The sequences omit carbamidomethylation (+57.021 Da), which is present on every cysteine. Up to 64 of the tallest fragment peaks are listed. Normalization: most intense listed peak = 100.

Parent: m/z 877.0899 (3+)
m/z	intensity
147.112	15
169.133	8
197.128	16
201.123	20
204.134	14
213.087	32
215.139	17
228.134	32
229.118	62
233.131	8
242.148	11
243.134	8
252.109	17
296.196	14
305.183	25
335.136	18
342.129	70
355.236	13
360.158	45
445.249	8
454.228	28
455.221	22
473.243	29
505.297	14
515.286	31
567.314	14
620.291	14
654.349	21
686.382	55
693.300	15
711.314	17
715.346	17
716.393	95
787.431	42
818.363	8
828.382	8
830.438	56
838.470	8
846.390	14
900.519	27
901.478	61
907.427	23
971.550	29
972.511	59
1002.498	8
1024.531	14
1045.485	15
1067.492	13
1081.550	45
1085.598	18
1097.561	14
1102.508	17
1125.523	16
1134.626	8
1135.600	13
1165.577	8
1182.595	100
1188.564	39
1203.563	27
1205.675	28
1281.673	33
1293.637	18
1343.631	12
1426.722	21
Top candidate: AGVLGGEMMAQGTPDELAANPNSLTGK
How sure: 99%
Modifications: none | Explained intensity: 37% | Backbone bonds with an ion: 15 of 26 | Observed mass: 2628.248 Da | Residues whose order the peaks leave open: A1-V3, L4-M8, A10-Q11, P14-E16, P21-N22, S23-L24
Peak annotations: y_1+ at 147.112, y_4-NH3++ at 201.123, y_2+ at 204.134, b_3+ at 228.134, y_3+ at 305.183, int. PDE at 342.129, y_5+ at 505.297, b_8+ at 715.346, y_7+ at 716.393, b_9-H2O+ at 828.382, y_8+ at 830.438, b_9+ at 846.390, y_9+ at 901.478, y_10+ at 972.511, b_11+ at 1045.485, y_11+ at 1085.598, b_12+ at 1102.508, b_13+ at 1203.563, y_14+ at 1426.722

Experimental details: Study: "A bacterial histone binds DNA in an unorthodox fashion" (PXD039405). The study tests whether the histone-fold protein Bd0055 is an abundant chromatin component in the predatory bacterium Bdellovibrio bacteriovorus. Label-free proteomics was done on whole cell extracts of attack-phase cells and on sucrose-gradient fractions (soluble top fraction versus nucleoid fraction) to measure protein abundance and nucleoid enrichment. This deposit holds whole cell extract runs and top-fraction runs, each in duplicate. Experimental condition: organism: Bdellovibrio bacteriovorus; material: cells; extract: whole cell extract; method: Q Exactive, HCD, 120 min gradient. The proteins underwent trypsin digestion. The peptide ions were fragmented by HCD.